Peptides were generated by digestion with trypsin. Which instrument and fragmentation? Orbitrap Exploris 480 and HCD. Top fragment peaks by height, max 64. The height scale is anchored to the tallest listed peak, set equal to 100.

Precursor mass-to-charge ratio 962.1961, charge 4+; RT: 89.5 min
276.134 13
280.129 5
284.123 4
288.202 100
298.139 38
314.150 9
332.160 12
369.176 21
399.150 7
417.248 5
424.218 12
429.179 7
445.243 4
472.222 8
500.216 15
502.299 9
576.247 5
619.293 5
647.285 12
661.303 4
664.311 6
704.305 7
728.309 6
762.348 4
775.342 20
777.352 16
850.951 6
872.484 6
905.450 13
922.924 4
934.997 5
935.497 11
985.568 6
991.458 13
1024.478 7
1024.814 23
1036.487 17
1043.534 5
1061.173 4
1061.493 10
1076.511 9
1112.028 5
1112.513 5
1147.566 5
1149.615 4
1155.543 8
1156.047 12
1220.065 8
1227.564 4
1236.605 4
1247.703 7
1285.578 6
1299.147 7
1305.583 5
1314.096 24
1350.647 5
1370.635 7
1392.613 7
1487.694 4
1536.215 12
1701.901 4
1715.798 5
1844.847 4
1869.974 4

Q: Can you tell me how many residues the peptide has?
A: It contains 34 residues.

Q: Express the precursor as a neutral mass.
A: First m/z − 1.00728, then × 4: 3844.755 Da.

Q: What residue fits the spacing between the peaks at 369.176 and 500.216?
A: A difference of 131.040 is observed; it matches methionine (M), residue mass 131.040.

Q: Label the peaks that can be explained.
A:
- y2 +IR, 288.202
- y4 +VD, 502.299
- y6 +C[+57.0215]D, 777.352
- y7 +K, 905.450
- y8 +M, 1036.487
- y10 +SI, 1236.605
- y11 +N, 1350.647
- y14 +TTY, 1715.798
- y15 +E, 1844.847
- y15^2, 922.924
- y16^2 +H, 991.458
- y16^3, 661.303
- y18^2 +GI, 1076.511
- y19^2 +A, 1112.028
- y20^2 +S, 1155.543
- y21^2 +E, 1220.065
- y22^2 +M, 1285.578
- y23^2 +G, 1314.096
- y24^2 +L, 1370.635
- y26^2 +SF, 1487.694
- y27^2 +P, 1536.215
- y27^3, 1024.478
- b3 +APE, 298.139
- b4 +A, 369.176
- b5 +M, 500.216
- b6 +F, 647.285
- b7 +Q, 775.342
- b24^2, 1305.583
- b3-H2O, 280.129
- a5, 472.222
- a6, 619.293
- FQ internal, 276.134
- PSF-H2O internal, 314.150
- PSF internal, 332.160
- PEAM internal, 429.179
- PSFL internal, 445.243
- PEAMF internal, 576.247
- PEAMFQ internal, 704.305
- y27^3 13C, 1024.814
- y20^2 13C, 1156.047

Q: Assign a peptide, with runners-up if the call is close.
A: APEAMFQPSFLGMESAGIHETTYNSIMKC[+57.0215]DVDIR
Match probability: 0.99

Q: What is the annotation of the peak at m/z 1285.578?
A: The peak at m/z 1285.578 is assigned to y22^2, which represents the last 22 residues (MESAGIHETTYNSIMKCDVDIR), charge 2+.

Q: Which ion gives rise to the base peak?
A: mz=288.202; ion=y2; description=the last 2 residues (IR), charge 1+